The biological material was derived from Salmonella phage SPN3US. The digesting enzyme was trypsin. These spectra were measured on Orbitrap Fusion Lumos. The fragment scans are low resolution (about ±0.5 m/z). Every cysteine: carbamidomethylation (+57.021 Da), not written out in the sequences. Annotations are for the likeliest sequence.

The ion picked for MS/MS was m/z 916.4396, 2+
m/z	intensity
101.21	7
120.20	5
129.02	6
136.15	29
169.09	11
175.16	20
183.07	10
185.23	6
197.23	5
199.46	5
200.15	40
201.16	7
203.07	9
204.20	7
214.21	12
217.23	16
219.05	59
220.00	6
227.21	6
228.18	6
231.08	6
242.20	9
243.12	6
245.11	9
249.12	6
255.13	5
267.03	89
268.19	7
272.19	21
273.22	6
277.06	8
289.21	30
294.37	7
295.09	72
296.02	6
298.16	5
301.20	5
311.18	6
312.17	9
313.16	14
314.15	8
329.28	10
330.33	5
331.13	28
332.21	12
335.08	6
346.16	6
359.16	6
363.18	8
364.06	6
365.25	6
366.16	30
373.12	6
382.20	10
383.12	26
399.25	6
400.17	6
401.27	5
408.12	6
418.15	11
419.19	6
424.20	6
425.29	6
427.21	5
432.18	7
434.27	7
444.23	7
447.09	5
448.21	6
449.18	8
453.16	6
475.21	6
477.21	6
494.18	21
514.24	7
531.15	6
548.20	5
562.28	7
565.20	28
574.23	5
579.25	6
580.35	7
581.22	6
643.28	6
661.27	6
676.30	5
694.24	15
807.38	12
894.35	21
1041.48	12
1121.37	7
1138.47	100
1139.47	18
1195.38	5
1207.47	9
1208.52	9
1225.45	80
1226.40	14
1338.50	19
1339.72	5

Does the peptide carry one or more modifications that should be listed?
The answer is no.

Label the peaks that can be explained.
* 175.16 = y1
* 289.21 = y2
* 418.15 = y3
* 565.20 = y4
* 807.38 = y6
* 894.35 = y7
* 1041.48 = y8
* 1138.47 = y9
* 1225.45 = y10
* 1338.50 = y11
* 295.09 = b2
* 366.16 = b3
* 494.18 = b4
* 400.17 = y3-H2O
* 548.20 = y4-NH3
* 1207.47 = y10-H2O
* 1208.52 = y10-NH3
* 277.06 = b2-H2O
* 477.21 = b4-NH3
* 267.03 = a2
* 579.25 = a5
* 694.24 = y5 or b6
* 1139.47 = y9 iso1
* 1226.40 = y10 iso1

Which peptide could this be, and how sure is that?
YMAQISPFSLEFENR, 0.99